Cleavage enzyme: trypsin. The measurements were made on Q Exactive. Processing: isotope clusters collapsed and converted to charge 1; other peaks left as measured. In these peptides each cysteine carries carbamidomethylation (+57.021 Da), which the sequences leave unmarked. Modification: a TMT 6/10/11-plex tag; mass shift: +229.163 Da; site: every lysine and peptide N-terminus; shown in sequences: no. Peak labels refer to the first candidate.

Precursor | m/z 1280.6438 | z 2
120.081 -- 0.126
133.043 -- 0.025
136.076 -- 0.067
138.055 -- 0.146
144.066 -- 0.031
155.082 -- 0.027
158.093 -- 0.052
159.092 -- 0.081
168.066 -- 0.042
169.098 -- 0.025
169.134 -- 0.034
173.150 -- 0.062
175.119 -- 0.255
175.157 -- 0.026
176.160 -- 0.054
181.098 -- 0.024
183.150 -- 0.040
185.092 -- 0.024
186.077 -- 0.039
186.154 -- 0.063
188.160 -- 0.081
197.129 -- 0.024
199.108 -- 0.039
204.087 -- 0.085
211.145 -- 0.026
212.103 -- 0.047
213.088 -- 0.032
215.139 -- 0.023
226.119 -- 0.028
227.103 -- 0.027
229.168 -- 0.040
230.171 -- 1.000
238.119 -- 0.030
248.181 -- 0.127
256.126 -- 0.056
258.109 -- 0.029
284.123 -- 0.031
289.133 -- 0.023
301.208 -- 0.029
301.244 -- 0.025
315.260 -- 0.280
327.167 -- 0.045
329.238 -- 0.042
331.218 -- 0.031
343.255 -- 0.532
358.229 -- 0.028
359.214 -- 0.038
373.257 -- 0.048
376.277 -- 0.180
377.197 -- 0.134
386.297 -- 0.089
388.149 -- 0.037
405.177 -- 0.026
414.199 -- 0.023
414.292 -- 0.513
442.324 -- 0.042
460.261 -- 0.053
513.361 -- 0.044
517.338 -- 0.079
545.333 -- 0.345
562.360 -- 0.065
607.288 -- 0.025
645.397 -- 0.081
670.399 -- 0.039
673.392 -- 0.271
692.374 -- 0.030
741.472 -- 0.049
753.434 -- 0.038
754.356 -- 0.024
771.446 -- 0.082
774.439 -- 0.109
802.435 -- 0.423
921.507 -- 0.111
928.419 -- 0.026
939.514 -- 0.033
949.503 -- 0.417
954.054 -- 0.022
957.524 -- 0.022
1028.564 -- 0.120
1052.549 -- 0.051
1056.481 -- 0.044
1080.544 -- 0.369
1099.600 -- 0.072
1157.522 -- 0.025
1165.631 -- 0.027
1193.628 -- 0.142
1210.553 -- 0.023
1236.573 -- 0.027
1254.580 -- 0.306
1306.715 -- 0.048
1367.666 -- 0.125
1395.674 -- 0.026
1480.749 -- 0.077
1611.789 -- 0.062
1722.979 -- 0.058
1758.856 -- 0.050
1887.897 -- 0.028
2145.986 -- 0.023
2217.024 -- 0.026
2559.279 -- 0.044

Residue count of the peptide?
It has 21 residues.

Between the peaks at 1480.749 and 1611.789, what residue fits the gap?
A gap of 131.040 fits methionine (M), residue mass 131.040.

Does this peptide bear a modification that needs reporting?
None.

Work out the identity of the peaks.
175.12 y1 | 377.20 y3 | 607.29 y5 | 754.36 y6 | 928.42 y8 | 1056.48 y10 | 1157.52 y11 | 1254.58 y12 | 1367.67 y13 | 1480.75 y14 | 1611.79 y15 | 1758.86 y16 | 1887.90 y17 | 343.26 b1 | 414.29 b2 | 545.33 b3 | 673.39 b4 | 802.44 b5 | 949.50 b6 | 1080.54 b7 | 1193.63 b8 | 1306.72 b9 | 158.09 y1-NH3 | 289.13 y2-NH3 | 1236.57 y12-H2O | 315.26 a1 | 386.30 a2 | 517.34 a3 | 645.40 a4 | 774.44 a5 | 921.51 a6 | 1052.55 a7 | 1165.63 a8 | 181.10 internal PT-H2O | 183.15 internal LP-CO | 199.11 internal PT | 211.15 internal LP | 258.11 internal QE | 327.17 internal PTGA | 405.18 internal QEF | 414.20 internal PTGAS | 120.08 imm(F) | 230.17 cleaved tag

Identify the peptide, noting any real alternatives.
LAMQEFMILPTGASSFTEAMR
Confidence: 0.99
Next best: none close

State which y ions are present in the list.
y1, y3, y5, y6, y8, y10, y11, y12, y13, y14, y15, y16 and y17.

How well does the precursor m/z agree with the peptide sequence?
Theoretical m/z 1280.6442; mass error -0.3 ppm.